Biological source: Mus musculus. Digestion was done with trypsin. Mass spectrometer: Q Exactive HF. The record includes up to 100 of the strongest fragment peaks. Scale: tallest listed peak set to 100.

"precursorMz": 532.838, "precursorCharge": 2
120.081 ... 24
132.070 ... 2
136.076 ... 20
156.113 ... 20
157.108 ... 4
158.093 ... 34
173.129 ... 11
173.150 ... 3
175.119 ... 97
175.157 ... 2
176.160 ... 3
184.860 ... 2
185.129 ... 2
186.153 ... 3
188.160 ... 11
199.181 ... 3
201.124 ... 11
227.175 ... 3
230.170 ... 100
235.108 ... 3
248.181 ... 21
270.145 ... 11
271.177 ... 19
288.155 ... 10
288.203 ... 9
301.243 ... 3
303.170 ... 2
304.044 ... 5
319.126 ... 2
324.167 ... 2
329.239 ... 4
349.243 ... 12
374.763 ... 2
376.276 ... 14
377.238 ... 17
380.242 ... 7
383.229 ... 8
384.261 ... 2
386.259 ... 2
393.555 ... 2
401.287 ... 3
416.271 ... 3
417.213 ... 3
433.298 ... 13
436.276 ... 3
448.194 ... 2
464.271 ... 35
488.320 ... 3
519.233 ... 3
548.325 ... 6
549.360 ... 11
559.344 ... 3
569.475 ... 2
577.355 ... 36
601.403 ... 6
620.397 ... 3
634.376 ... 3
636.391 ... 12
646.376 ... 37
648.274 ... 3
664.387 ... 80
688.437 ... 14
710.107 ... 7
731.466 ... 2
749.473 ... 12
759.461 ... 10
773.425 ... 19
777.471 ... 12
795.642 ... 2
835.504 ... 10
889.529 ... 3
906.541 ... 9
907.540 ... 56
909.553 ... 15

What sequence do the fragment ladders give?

For precursor m/z 532.838 and charge 2+: neutral mass 1063.661 Da.

From a start of water plus a proton (19.018), the y ions read from the C-terminal end:
y1 175.119: +156.101 = R
y2 288.203: +113.084 = L/I
y3 401.287: +113.084 = L/I
y4 488.320: +87.033 = S
y5 601.403: +113.083 = L/I
y6 688.437: +87.034 = S
From the last y ion up to MH+: 376.23 = F with the terminal +229.16

b ladder, read from the N-terminal end, beginning with a proton (1.007):
b1 377.238: +376.231 = F with the terminal +229.16
b2 464.271: +87.033 = S
b3 577.355: +113.084 = L/I
b4 664.387: +87.032 = S
b5 777.471: +113.084 = L/I
Gap from the last b ion to MH+ - H2O: 269.19 = perhaps L/I + R (order unknown)

So the match is [TMT6plex]-FSLSILR, and its mass works out to 1063.659 Da. Note that the steps do not separate L from I.

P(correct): 99%
Peak assignments: 120.081 (imm(F)); 157.108 (y1-H2O+); 158.093 (y1-NH3+); 173.129 (int SL-CO); 175.119 (y1+); 199.181 (int IL-CO); 201.124 (int SL); 227.175 (int IL); 230.170 (cleaved tag); 270.145 (int SLS-H2O); 271.177 (y2-NH3+); 288.155 (int SLS); 288.203 (y2+); 349.243 (a1+); 377.238 (b1+); 384.261 (y3-NH3+); 401.287 (y3+); 436.276 (a2+); 464.271 (b2+); 488.320 (y4+); 549.360 (a3+); 559.344 (b3-H2O+); 577.355 (b3+); 601.403 (y5+); 636.391 (a4+); 646.376 (b4-H2O+); 664.387 (b4+); 688.437 (y6+); 749.473 (a5+); 759.461 (b5-H2O+); 777.471 (b5+)